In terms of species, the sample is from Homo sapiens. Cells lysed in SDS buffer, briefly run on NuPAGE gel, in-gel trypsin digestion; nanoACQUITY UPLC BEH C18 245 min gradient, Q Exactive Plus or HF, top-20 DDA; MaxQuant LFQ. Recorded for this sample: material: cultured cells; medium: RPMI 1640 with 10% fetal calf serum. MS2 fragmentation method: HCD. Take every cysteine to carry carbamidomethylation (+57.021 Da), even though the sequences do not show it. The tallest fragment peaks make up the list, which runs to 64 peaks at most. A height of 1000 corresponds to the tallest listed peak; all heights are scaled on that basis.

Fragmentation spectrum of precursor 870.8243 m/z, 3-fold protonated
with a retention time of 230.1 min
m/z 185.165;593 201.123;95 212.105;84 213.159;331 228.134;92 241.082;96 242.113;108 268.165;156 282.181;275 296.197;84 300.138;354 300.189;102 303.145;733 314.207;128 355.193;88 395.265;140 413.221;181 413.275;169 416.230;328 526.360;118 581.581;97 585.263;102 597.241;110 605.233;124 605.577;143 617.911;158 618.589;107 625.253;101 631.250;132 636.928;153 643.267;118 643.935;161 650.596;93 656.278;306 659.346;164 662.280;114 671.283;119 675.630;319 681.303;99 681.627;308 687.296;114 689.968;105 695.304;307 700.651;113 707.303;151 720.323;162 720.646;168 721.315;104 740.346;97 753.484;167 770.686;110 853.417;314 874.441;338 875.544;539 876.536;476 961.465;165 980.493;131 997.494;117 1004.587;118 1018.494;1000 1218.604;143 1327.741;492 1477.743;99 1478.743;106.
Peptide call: LVSLLLNPAVLSTASLGSSQGSVIHF
How sure: 0.99
PTMs: none; Elemental formula: C118H196N30O36; Theoretical neutral mass: 2609.4429 Da; Precursor error: +3.1 ppm; Explained intensity: 41%; Protein match: DNA-dependent protein kinase catalytic subunit (PRKDC, P78527); Residues: 1528-1553; Organism: Homo sapiens
Peak identities:
ion	m/z
y2 +HF	303.145
y3 +I	416.230
y6 +GSV	659.346
y8 +SQ	874.441
y9 +S	961.465
y10 +G	1018.494
y12 +SL	1218.604
y15 +STA	1477.743
b2 +LV	213.159
b3 +S	300.189
b4 +L	413.275
b5 +L	526.360
b7 +LN	753.484
b3-H2O	282.181
b4-H2O	395.265
a2	185.165
int. PAV	268.165
int. SLL-H2O	296.197
int. SLL	314.207
y15 M+1	1478.743